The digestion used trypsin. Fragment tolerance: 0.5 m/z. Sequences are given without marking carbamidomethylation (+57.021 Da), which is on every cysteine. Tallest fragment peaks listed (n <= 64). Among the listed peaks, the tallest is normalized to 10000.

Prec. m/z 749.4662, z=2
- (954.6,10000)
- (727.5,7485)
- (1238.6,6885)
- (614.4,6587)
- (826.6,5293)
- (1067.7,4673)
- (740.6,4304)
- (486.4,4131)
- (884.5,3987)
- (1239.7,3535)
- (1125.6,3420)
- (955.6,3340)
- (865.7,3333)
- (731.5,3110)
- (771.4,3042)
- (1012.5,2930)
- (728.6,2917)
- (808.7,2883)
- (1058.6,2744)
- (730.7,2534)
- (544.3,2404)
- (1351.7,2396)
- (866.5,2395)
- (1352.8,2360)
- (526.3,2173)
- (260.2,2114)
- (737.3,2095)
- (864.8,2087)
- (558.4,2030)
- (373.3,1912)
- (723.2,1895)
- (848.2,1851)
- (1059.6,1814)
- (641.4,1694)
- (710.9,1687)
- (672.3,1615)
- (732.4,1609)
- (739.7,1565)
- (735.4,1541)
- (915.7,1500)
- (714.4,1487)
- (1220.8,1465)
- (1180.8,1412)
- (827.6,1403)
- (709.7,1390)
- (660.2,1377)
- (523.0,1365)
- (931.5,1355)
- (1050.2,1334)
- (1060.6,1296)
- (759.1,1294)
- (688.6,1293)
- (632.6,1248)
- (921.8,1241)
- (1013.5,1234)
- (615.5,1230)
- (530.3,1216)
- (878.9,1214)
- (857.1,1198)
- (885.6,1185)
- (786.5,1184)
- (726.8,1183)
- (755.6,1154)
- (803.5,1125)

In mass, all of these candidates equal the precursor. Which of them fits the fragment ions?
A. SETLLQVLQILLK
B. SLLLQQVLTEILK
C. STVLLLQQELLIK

SETLLQVLQILLK, candidate A. Matched b and y ions by option: 18 for A, 5 for B and 9 for C.

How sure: firm
Peak labels: 260.2: y2, 373.3: y3, 486.4: y4, 526.3: b5-H2O, 544.3: b5, 614.4: y5, 615.5: y5 13C, 641.4: y11 2+, 672.3: b6, 727.5: y6, 728.6: y6 13C, 740.6: precursor-H2O 2+, 771.4: b7, 826.6: y7, 827.6: y7 13C, 884.5: b8, 885.6: b8 13C, 954.6: y8, 955.6: y8 13C, 1012.5: b9, 1013.5: b9 13C, 1067.7: y9, 1125.6: b10, 1180.8: y10, 1220.8: b11-H2O, 1238.6: b11, 1239.7: b11 13C, 1351.7: b12, 1352.8: b12 13C